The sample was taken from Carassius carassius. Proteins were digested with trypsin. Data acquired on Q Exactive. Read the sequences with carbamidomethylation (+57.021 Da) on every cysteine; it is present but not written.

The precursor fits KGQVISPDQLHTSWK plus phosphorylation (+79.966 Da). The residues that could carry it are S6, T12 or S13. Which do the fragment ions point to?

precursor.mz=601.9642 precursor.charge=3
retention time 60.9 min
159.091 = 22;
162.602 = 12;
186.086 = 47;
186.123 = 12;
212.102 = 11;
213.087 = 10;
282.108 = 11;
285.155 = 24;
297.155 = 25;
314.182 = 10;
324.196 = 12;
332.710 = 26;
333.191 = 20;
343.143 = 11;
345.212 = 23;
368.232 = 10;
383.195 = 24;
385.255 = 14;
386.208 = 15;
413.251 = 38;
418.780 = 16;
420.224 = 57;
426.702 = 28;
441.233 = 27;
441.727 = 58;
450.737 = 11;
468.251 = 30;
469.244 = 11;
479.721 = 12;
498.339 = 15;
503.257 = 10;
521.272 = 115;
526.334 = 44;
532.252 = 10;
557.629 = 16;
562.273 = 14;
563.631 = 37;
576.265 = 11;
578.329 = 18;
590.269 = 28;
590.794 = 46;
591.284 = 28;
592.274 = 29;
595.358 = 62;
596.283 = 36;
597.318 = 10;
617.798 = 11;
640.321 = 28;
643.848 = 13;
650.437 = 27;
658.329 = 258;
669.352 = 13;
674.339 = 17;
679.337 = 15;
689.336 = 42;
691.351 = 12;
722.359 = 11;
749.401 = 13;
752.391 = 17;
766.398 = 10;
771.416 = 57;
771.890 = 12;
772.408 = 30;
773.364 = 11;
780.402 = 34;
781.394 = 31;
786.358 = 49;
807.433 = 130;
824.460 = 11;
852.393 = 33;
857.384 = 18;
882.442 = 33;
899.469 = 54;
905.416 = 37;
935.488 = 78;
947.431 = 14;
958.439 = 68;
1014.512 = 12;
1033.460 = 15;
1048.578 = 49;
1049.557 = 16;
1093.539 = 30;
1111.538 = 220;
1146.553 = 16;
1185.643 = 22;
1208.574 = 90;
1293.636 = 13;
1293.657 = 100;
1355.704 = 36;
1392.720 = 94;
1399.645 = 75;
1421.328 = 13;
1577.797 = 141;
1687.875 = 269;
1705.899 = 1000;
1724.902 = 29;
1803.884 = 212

S6, not T12, is consistent with y4 at 521.272, y5 at 658.329 and y9 at 1111.538. The signal assigned to y4 at 521.272, y5 at 658.329 and y9 at 1111.538 is compatible with S6 and not with S13. Modification site S6, peptide KGQVIS[Phospho]PDQLHTSWK.

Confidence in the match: confident, 99%
Marked peaks: 658.329 y5; 1111.538 y9; 1803.884 prec; 1577.797 y14-H3PO4; 807.433 b8-H3PO4; 521.272 y4; 1293.657 y11-H3PO4; 1392.720 y12-H3PO4; 935.488 b9-H3PO4; 595.358 b6-H3PO4; 441.727 y7-NH3^2; 771.416 y6; 420.224 y3; 899.469 y7; 1048.578 b10-H3PO4; 186.086 int(GQ); 590.794 y10-H3PO4^2; 526.334 b5; 413.251 b4; 905.416 b8; 596.283 prec-NH3^3; 780.402 b14-H3PO4^2; 882.442 y7-NH3; 468.251 b9-H3PO4^2; 1093.539 y9-H2O; 640.321 y5-H2O; 591.284 int(PDQLH); 441.233 y7-H2O^2; 297.155 b3-NH3; 285.155 int(GQV); 159.091 imm. W; 1185.643 b11-H3PO4; 333.191 y2; 1146.553 b10; 498.339 a5; 1033.460 b9; 386.208 y6^2; 385.255 a4; 643.848 b12-H3PO4^2; 1014.512 y8; 186.123 b2; 773.364 b7-NH3; 314.182 b3; 503.257 y4-H2O; 213.087 int(PD)